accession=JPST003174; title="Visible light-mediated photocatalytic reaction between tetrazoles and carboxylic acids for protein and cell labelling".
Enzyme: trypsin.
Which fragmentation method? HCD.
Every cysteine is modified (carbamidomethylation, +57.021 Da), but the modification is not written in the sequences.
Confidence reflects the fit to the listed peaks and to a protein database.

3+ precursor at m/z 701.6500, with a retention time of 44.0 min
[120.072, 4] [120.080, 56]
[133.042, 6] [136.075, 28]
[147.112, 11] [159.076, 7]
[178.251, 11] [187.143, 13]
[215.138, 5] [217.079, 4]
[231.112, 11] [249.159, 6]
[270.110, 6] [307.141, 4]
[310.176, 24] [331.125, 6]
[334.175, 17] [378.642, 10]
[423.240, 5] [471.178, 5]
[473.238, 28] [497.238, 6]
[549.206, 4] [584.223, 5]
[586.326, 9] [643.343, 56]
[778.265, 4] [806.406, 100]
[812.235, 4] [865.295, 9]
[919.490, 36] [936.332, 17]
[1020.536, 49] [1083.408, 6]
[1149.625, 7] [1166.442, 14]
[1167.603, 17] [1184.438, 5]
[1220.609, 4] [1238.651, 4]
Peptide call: ASENSECSAFTLYGIYYK
Probability correct: 99%
Close rivals: none found
Molecular formula: C94H135N21O32S | Precursor error: -1.0 ppm | Share of listed intensity explained: 88% | Bond coverage: 12 of 17 | Protein match: Colipase (CLPS, A0JNQ7) | Position in protein: 60-77 | Species: Bos taurus | Neutral mass: 2101.928 Da | Order taken from the database: A1-S2, E3-C7
Labelled peaks:
[120.072, 4](?) [120.080, 56](Imm-F)
[133.042, 6](Imm-C(cam)) [136.075, 28](Imm-Y)
[147.112, 11](y1) [159.076, 7](b2)
[178.251, 11](?) [187.143, 13](internal TL-CO)
[215.138, 5](internal TL) [217.079, 4](internal SE)
[231.112, 11](?) [249.159, 6](?)
[270.110, 6](b3-H2O) [307.141, 4](?)
[310.176, 24](y2) [331.125, 6](internal SEN)
[334.175, 17](internal LYG) [378.642, 10](?)
[423.240, 5](?) [471.178, 5](b5-H2O)
[473.238, 28](y3) [497.238, 6](internal YGIY)
[549.206, 4](?) [584.223, 5](?)
[586.326, 9](y4) [643.343, 56](y5)
[778.265, 4](b7) [806.406, 100](y6)
[812.235, 4](?) [865.295, 9](b8)
[919.490, 36](y7) [936.332, 17](b9)
[1020.536, 49](y8) [1083.408, 6](b10)
[1149.625, 7](?) [1166.442, 14](b11-H2O)
[1167.603, 17](y9) [1184.438, 5](b11)
[1220.609, 4](?) [1238.651, 4](y10)